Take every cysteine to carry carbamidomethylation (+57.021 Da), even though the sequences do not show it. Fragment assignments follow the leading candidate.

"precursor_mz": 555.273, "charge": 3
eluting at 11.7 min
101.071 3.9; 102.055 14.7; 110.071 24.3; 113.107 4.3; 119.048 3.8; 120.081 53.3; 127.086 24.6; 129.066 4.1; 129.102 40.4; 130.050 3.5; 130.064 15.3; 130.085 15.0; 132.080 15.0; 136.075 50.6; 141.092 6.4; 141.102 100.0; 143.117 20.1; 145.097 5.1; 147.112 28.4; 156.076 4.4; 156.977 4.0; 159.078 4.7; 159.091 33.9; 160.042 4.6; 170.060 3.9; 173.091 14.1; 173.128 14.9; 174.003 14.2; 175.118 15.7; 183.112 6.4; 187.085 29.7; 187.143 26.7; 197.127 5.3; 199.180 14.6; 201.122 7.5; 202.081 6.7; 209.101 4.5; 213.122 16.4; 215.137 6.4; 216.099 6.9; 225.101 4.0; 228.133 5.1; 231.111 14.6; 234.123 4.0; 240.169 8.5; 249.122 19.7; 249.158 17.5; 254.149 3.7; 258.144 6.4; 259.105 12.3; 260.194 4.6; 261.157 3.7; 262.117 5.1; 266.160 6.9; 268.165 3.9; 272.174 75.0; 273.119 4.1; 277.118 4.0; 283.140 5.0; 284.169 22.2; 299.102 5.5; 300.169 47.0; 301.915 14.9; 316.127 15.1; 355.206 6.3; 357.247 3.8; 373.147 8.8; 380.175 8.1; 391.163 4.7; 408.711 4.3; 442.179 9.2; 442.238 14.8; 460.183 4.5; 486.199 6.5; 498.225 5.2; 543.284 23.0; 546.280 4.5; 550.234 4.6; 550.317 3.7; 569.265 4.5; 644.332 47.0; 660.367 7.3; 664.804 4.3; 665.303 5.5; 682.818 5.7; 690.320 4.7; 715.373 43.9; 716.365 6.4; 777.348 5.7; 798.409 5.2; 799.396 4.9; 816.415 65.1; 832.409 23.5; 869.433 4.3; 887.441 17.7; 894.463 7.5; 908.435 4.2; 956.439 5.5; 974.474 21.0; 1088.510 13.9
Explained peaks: y1 +K 147.112 | y2 +H 284.169 | y3 +A 355.206 | y4 +S 442.238 | y5 +T 543.284 | y6 +T 644.332 | y7 +A 715.373 | y8 +T 816.415 | y8++ 408.711 | y10 +SA 974.474 | y13++ +EFN 682.818 | b2 +LW 300.169 | b5 +EFN 690.320 | b6 +S 777.348 | y1-H2O 129.102 | y1-NH3 130.085 | y2-H2O 266.160 | y8-H2O 798.409 | y8-NH3 799.396 | y9-H2O 869.433 | a2 272.174 | internal AT-CO 145.097 | internal AT 173.091 | internal NS 202.081 | internal AH 209.101 | internal FN-CO 234.123 | internal EF-CO 249.122 | internal EF-H2O 259.105 | internal FN 262.117 | internal NSA 273.119 | internal EF 277.118 | internal WE 316.127 | immonium E 102.055 | immonium H 110.071 | immonium F 120.081 | immonium W 159.091
Peptide: LWEFNSATATTSAHK (confidence 0.99)
Calculated mass: 1662.8002 Da; Bonds covered: 11 of 14; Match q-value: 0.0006; Source protein: WD40 repeat-containing protein (DDB_G0293070, Q54CB5); Organism: Dictyostelium discoideum; Measured neutral mass: 1662.797 Da; Order taken from the database: L1-W2, E3-N5

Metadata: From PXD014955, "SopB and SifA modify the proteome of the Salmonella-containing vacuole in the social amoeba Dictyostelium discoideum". Organisms in this study: Dictyostelium discoideum and Salmonella enterica subsp. enterica serovar Typhimurium str. 14028S. The sample: fraction: gel slice 2. Protease: trypsin. Spectra were acquired by HCD fragmentation; the instrument was Q Exactive.